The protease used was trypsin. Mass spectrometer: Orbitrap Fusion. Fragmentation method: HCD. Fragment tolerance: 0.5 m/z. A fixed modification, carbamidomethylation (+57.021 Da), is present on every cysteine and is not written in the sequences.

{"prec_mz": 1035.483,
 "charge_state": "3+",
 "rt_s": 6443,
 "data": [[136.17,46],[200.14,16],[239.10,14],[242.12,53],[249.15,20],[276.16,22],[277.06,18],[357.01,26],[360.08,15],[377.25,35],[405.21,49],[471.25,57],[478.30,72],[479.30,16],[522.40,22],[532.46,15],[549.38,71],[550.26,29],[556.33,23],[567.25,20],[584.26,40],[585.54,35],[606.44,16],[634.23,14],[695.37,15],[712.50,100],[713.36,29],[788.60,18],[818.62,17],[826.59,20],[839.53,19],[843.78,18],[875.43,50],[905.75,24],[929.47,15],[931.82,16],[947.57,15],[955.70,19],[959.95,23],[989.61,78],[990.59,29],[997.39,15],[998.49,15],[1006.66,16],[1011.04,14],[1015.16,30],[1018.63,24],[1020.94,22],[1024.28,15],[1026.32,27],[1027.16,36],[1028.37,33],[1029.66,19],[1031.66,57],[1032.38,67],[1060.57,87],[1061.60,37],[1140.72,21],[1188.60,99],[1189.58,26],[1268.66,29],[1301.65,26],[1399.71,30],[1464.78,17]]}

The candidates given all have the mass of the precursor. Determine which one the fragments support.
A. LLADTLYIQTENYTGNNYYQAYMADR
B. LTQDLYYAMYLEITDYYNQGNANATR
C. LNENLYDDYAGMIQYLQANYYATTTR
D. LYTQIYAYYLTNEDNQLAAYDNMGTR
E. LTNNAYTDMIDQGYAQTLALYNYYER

Best fit: C
b and y ion matches: 1 for A, 2 for B, 18 for C, 4 for D and 2 for E.

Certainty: high
Peak annotations: 276.16 y(2) +TR; 377.25 y(3) +T; 478.30 y(4) +T; 549.38 y(5) +A; 712.50 y(6) +Y; 357.01 y(6)^2; 875.43 y(7) +Y; 989.61 y(8) +N; 1060.57 y(9) +A; 1188.60 y(10) +Q; 1301.65 y(11) +L; 1464.78 y(12) +Y; 947.57 y(16)^2; 471.25 b(4); 584.26 b(5) +L; 606.44 b(10)^2; 1268.66 b(11) +G; 1399.71 b(12) +M; 695.37 y(6)-NH3; 567.25 b(5)-NH3; 200.14 a(2); 556.33 a(5); 1029.66 precursor-H2O^3; 136.17 imm(Y); 479.30 y(4) 13C; 550.26 y(5) 13C; 713.36 y(6) 13C; 990.59 y(8) 13C; 1061.60 y(9) 13C; 1189.58 y(10) 13C